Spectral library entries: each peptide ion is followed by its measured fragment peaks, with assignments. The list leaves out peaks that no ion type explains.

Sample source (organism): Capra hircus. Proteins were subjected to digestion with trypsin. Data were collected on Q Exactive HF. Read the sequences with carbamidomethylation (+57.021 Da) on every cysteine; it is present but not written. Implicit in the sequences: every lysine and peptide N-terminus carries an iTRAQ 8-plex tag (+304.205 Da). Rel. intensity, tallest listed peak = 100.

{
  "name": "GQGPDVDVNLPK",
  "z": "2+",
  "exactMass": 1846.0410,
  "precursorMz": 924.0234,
  "mz": [305.21,362.23,427.18,451.31,462.30,490.29,548.37,759.39,775.49,858.47,973.49,1072.56,1168.58,1169.59,1186.59,1299.69],
  "intensity": [15.6,47.3,17.0,23.8,23.0,51.8,100.0,57.1,10.5,17.2,75.3,17.7,9.5,9.8,52.3,18.1],
  "assignment": ["tag ion","b1","int PDVD","y1","a2","b2","y2","b5","y4","b6","b7","b8","b9-H2O","b9-NH3","b9","b10"]
}
Match confidence: 0.99

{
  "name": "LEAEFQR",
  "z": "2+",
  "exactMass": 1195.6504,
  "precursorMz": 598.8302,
  "mz": [102.06,112.09,158.09,175.12,286.15,418.29,450.25,547.34,650.33,747.41,779.37],
  "intensity": [24.3,26.8,34.7,100.0,39.1,34.7,59.8,26.9,64.6,34.5,26.0],
  "assignment": ["immonium E","immonium R-NH3","y1-NH3","y1","y2-NH3","b1","y3","b2","y5","b4","y6"]
}
Match confidence: 0.85

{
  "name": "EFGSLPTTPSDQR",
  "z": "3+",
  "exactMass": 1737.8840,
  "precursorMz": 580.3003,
  "mz": [171.11,175.12,181.10,185.09,199.11,286.15,303.18,305.21,434.25,585.27,602.29,638.34,703.34,707.36,725.37,804.38,901.44],
  "intensity": [15.1,33.6,27.7,13.2,13.6,11.2,100.0,16.8,79.6,9.9,36.5,30.0,11.2,35.9,37.4,12.3,19.5],
  "assignment": ["int PT-CO","y1","int PT-H2O","int PS","int PT","y2-NH3","y2","tag ion","b1","y5-NH3","y5","b3","y6","b4-H2O","b4","y7","y8"]
}
Match confidence: 0.99

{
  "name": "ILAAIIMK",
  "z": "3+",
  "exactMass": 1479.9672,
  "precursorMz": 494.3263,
  "mz": [104.05,305.21,390.30,418.29,451.32,503.38,531.38,582.36,602.41,673.45,695.43,786.54],
  "intensity": [18.2,21.3,12.4,61.2,52.4,6.5,59.3,44.0,100.0,91.9,11.7,19.8],
  "assignment": ["immonium M","tag ion","a1","b1","y1","a2","b2","y2","b3","b4","y3","b5"]
}
Match confidence: 0.99